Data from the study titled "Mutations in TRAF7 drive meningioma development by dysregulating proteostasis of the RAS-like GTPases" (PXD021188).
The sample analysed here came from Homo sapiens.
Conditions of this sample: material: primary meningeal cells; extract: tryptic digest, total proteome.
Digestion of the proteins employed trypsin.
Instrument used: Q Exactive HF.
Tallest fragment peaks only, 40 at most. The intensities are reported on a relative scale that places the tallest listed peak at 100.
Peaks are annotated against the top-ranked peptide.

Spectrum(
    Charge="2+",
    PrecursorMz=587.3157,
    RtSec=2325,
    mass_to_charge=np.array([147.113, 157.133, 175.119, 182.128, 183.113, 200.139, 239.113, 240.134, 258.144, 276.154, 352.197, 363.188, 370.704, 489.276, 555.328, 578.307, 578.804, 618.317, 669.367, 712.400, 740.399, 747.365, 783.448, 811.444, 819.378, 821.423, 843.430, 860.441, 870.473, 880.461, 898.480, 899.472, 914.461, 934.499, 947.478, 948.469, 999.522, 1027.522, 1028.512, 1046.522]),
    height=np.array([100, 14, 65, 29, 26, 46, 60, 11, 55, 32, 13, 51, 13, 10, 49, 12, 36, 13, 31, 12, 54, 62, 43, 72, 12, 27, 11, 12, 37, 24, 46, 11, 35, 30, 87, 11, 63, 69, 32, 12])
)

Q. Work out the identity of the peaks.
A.
147.113 y1 +K
276.154 y2 +E
363.188 y3 +S
555.328 b5
669.367 b6 +N
740.399 b7 +A
370.704 b7²⁺
811.444 b8 +A
898.480 b9 +S
1027.522 b10 +E
258.144 y2-H2O
880.461 b9-H2O
157.133 a2
783.448 a8
870.473 a9
999.522 a10
578.307 parent-H2O²⁺
578.804 parent-NH3²⁺

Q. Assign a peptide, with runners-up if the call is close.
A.
1. ALRVDNAASEK - 0.99

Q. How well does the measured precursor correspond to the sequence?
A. The error is +1.6 ppm relative to the theoretical m/z of 587.3148.

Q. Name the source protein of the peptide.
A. Cleavage stimulation factor subunit 2 (CSTF2, P33240), residues 86 to 96; number of other genes with the same peptide: 1.

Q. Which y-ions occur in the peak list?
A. y1, y2 and y3.

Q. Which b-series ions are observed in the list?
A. b5, b6, b7, b8, b9 and b10.